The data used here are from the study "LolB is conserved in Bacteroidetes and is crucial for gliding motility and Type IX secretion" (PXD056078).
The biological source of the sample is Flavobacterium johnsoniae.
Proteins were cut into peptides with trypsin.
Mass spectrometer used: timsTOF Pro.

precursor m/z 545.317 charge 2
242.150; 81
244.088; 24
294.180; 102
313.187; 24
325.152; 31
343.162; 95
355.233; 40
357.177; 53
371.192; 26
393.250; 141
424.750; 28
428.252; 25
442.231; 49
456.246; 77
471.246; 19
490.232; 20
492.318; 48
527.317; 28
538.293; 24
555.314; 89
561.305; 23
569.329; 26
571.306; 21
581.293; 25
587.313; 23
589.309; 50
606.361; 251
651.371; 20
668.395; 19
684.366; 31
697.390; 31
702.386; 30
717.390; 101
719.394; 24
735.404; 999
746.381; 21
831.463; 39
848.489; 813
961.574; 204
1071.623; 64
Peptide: GALLENVVFK
Probability correct: 0.99
Modifications: none; Chemical formula: C51H84N12O14; Explained intensity: 84%; Bonds covered: 7 of 9; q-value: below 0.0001; Measured neutral mass: 1088.619 Da
Identified fragments:
* 294.180 = y2
* 393.250 = y3
* 492.318 = y4
* 606.361 = y5
* 735.404 = y6
* 848.489 = y7
* 424.750 = y7^2+
* 961.574 = y8
* 242.150 = b3
* 355.233 = b4
* 697.390 = b7
* 717.390 = y6-H2O
* 831.463 = y7-NH3
* 581.293 = b6-NH3
* 313.187 = internal NVV
* 325.152 = internal ENV-H2O
* 343.162 = internal ENV
* 357.177 = internal LEN
* 442.231 = internal ENVV
* 456.246 = internal LENV